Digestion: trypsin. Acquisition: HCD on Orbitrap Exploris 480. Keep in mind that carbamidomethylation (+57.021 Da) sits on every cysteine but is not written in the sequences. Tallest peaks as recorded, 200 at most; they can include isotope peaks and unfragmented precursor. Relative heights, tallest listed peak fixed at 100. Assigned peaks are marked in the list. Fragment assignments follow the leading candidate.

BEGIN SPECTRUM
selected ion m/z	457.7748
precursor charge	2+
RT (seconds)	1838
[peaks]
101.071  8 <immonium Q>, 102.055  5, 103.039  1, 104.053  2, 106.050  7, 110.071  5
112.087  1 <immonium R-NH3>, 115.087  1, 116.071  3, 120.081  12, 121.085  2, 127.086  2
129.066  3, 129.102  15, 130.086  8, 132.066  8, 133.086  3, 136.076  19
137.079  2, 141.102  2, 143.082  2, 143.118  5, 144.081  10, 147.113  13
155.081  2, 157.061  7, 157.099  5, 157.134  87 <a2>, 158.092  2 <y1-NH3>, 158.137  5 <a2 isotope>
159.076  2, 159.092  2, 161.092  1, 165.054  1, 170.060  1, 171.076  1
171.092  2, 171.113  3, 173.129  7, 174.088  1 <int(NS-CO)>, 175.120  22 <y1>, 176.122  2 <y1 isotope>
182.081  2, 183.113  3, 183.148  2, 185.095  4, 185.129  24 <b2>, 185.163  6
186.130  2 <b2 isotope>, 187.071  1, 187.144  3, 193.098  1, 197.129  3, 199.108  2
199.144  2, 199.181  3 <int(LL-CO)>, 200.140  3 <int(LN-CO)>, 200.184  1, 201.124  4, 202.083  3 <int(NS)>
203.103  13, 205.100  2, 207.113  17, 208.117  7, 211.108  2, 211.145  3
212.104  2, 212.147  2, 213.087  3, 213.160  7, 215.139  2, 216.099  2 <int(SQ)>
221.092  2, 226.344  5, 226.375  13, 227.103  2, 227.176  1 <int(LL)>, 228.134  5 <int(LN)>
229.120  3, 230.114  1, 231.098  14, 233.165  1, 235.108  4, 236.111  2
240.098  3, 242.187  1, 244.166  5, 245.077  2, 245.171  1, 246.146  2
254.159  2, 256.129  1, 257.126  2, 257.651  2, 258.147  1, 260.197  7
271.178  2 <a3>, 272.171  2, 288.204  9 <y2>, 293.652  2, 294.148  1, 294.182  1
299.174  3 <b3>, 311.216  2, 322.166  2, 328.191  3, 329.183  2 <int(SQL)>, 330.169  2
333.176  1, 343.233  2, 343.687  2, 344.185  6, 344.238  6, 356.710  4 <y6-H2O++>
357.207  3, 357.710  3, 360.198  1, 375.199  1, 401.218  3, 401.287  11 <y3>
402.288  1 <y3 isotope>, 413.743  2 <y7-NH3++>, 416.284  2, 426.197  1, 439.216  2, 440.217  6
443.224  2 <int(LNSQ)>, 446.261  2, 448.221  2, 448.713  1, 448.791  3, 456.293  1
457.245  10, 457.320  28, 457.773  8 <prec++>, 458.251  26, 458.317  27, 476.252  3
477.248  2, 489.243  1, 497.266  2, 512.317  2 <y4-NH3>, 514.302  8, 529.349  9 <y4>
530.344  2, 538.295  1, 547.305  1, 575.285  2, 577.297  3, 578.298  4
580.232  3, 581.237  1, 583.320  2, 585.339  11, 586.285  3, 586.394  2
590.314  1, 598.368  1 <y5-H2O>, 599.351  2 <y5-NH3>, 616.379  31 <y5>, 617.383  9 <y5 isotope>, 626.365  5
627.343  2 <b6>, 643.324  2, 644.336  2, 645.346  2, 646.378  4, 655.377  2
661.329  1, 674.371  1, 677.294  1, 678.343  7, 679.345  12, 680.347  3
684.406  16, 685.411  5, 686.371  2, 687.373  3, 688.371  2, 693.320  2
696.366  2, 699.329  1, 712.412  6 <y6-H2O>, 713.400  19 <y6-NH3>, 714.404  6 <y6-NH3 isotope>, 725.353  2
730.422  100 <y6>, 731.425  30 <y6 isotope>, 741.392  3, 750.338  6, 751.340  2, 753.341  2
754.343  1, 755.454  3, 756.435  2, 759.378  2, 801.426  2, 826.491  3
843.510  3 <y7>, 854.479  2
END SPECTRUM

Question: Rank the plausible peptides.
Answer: ALNSQLLR
Assignment confidence: almost certain, 99%
Not ruled out: n/a